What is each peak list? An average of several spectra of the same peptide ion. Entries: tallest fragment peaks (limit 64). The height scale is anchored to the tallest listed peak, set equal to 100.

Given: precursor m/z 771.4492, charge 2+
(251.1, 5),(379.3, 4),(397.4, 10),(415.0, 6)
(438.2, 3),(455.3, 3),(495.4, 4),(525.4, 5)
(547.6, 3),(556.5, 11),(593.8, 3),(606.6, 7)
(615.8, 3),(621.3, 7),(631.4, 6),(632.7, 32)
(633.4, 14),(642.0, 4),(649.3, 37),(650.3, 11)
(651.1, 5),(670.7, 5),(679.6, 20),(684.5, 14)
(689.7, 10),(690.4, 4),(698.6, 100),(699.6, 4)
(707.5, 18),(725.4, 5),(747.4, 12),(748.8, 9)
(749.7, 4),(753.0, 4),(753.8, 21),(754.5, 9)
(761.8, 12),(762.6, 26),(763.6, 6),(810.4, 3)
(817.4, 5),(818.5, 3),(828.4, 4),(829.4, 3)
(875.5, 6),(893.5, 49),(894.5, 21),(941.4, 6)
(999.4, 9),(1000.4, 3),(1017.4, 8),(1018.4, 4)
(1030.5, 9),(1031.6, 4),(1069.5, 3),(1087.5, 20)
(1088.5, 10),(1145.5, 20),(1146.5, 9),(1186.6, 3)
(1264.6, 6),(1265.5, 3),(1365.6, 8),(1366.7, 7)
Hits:
#1 ALGNVGHPASIKHIK - 99%
Mods: none
Formula: C69H116N22O18
Calculated mass: 1540.8838 Da
Intensity explained: 64%
Cleavages seen: 9 of 14
Protein: Vitellogenin-1 (VTG1, P87498)
Residues: 483-497
Organism: Gallus gallus
Residues whose order the peaks leave open: A1-L2, G3-N4, P8-A9, S10-I11, H13-I14
Annotated peaks:
mz,ion
379.3,y3-18
397.4,y3
438.2,b5-17
455.3,b5
525.4,y4
593.8,y11(2+)
631.4,b7-18
649.3,b7
650.3,b7 13C
679.6,y13(2+)
698.6,b14(2+)
707.5,y6-18
725.4,y6
762.6,p-18(2+)
817.4,b9
818.5,b9 13C
875.5,y8-18
893.5,y8
894.5,y8 13C
999.4,b11-18
1017.4,b11
1018.4,b11 13C
1030.5,y9
1031.6,y9 13C
1069.5,y10-18
1087.5,y10
1088.5,y10 13C
1145.5,b12
1146.5,b12 13C
1186.6,y11
1264.6,b13-18

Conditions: Sample from Gallus gallus. The fragmentation method was CID. Fragment masses are of low resolution, good to about 0.5 m/z.